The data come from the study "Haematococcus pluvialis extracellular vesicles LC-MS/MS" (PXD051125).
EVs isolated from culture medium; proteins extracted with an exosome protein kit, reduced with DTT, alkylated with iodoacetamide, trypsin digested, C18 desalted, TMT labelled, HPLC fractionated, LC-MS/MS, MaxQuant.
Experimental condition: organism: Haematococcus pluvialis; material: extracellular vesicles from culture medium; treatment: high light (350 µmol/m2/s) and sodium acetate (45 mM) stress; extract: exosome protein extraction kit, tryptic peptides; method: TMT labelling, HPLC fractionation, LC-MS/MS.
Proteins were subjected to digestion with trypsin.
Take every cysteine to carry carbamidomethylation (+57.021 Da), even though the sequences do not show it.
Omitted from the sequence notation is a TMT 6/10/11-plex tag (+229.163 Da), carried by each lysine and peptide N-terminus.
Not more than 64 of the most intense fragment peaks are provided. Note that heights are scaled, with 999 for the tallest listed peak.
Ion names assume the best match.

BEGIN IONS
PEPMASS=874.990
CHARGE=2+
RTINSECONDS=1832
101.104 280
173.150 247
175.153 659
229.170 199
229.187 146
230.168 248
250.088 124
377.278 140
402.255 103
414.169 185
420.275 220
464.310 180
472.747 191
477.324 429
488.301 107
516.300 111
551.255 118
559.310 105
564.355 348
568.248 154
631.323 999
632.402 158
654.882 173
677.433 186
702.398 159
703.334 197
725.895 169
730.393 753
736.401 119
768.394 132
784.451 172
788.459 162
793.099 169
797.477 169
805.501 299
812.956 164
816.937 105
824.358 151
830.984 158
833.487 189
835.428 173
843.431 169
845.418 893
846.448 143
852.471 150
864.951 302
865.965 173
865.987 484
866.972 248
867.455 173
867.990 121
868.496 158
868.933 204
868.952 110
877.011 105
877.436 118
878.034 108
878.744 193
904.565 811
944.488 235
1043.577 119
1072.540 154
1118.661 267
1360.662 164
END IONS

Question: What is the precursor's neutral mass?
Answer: Result 1747.965 Da; calc: (m/z − 1.00728) × 2.

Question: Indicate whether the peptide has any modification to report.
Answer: Negative.

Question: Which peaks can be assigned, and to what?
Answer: 230.17 (whole tag), 402.26 (b2), 477.32 (y2), 488.30 (a3), 516.30 (b3), 564.36 (y3), 631.32 (b4), 677.43 (y4), 702.40 (a5), 730.39 (b5), 805.50 (y5), 845.42 (b6), 865.99 (precursor-H2O^2), 904.57 (y6), 944.49 (b7), 1072.54 (b8), 1118.66 (y8)

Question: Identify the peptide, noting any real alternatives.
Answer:
1) ATNDVDVQLSTK [99%]

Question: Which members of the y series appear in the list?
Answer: y2, y3, y4, y5, y6 and y8.

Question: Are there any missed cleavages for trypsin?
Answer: Count: 0.

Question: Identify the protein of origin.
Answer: S1 motif domain-containing protein (HaLaN_09783, A0A699YW79, Haematococcus lacustris), residues 27 to 38 (shared; other genes: 1).

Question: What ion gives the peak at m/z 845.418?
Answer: The signal at m/z 845.418 is annotated b6: the first 6 residues (ATNDVD), charge 1+.